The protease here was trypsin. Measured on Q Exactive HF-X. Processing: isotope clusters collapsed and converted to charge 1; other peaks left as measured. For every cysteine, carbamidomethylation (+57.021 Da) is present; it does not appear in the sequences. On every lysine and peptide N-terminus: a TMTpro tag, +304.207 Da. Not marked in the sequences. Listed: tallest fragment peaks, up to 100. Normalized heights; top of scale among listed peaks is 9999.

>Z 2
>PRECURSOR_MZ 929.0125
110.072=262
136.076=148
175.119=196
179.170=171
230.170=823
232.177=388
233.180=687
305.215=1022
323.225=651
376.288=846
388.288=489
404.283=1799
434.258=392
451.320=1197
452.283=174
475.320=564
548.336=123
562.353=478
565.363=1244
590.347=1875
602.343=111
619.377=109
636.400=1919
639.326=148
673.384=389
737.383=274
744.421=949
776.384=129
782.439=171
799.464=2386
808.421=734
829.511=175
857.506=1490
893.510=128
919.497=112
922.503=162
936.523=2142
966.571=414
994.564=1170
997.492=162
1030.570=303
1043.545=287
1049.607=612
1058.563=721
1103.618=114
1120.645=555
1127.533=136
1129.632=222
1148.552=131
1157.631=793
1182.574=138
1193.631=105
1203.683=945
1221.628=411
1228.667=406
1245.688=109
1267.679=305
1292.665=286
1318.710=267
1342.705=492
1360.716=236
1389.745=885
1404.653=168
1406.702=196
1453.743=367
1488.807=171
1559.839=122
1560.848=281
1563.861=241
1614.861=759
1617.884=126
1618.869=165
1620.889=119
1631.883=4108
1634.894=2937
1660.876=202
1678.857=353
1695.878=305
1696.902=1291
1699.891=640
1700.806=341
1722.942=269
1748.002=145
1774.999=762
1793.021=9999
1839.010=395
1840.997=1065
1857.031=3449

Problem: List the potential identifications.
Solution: VADM[Oxidation]ALHYANK
Estimated confidence: high, 99%

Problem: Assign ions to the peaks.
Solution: 451.32 (y1+) | 565.36 (y2+) | 636.40 (y3+) | 799.46 (y4+) | 936.52 (y5+) | 1049.61 (y6+) | 1120.65 (y7+) | 1267.68 (y8+) | 1453.74 (y10+) | 404.28 (b1+) | 475.32 (b2+) | 590.35 (b3+) | 737.38 (b4+) | 808.42 (b5+) | 1058.56 (b7+) | 1221.63 (b8+) | 1292.67 (b9+) | 1406.70 (b10+) | 548.34 (y2-NH3+) | 619.38 (y3-NH3+) | 782.44 (y4-NH3+) | 919.50 (y5-NH3+) | 1103.62 (y7-NH3+) | 1203.68 (y8-CH4SO+) | 1318.71 (y9-CH4SO+) | 1389.75 (y10-CH4SO+) | 673.38 (b4-CH4SO+) | 744.42 (b5-CH4SO+) | 857.51 (b6-CH4SO+) | 994.56 (b7-CH4SO+) | 1157.63 (b8-CH4SO+) | 1228.67 (b9-CH4SO+) | 1342.71 (b10-CH4SO+) | 376.29 (a1+) | 562.35 (a3+) | 1030.57 (a7+) | 1193.63 (a8+) | 1857.03 (precursor+) | 110.07 (immonium H) | 136.08 (immonium Y) | 305.22 (tag ion)

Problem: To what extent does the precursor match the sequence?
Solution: theoretical_mz=929.0129; error=-0.4 ppm.

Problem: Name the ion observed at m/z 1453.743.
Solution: At m/z 1453.743 the ion is y10+, which denotes the last 10 residues (ADMALHYANK), charge 1+.

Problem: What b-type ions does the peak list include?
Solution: b1, b2, b3, b4, b5, b7, b8, b9 and b10.

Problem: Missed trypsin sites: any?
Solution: Missed cleavages: none.